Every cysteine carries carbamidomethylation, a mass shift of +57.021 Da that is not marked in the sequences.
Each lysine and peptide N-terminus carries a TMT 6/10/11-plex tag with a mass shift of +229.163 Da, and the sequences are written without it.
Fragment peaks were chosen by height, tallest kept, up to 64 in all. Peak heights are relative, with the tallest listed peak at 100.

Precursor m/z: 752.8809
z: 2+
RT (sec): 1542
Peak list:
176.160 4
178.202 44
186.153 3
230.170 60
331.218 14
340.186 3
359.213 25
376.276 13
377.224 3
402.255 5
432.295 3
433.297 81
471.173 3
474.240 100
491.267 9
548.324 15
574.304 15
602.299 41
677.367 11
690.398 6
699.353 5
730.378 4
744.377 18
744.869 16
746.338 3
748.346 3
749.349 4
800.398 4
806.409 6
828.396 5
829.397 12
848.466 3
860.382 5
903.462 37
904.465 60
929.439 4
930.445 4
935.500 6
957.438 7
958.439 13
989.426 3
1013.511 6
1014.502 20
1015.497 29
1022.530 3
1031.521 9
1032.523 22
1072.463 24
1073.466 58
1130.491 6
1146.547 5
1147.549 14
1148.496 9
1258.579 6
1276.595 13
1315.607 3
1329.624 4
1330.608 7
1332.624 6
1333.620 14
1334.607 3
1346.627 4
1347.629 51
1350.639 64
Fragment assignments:
- y1 +K, 376.276
- y2 +G, 433.297
- y3 +D, 548.324
- y4 +E, 677.367
- y5 +E, 806.409
- y6 +P, 903.462
- y7 +Q, 1031.521
- y8 +D, 1146.547
- b1 +E, 359.213
- b2 +D, 474.240
- b3 +Q, 602.299
- b4 +P, 699.353
- b5 +E, 828.396
- b6 +E, 957.438
- b7 +D, 1072.463
- y7-H2O, 1013.511
- y7-NH3, 1014.502
- a1, 331.218
- a3, 574.304
- a5, 800.398
- a6, 929.439
- internal PEED, 471.173
- whole tag, 230.170
- a6 isotope, 930.445
Sequences that fit: {"EDQPEEDGK": "99%"}
Modified residues: only the fixed ones | Chemical formula: C57[13C]8H103N13[15N]2O25 | Mass error: +0.9 ppm | Intensity explained: 48% | Cleavages seen: 8 of 8 | Measured neutral mass: 1503.747 Da

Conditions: Sample source (organism): Mus musculus. Cleavage enzyme: trypsin. Which instrument and fragmentation? Orbitrap Fusion Lumos and HCD.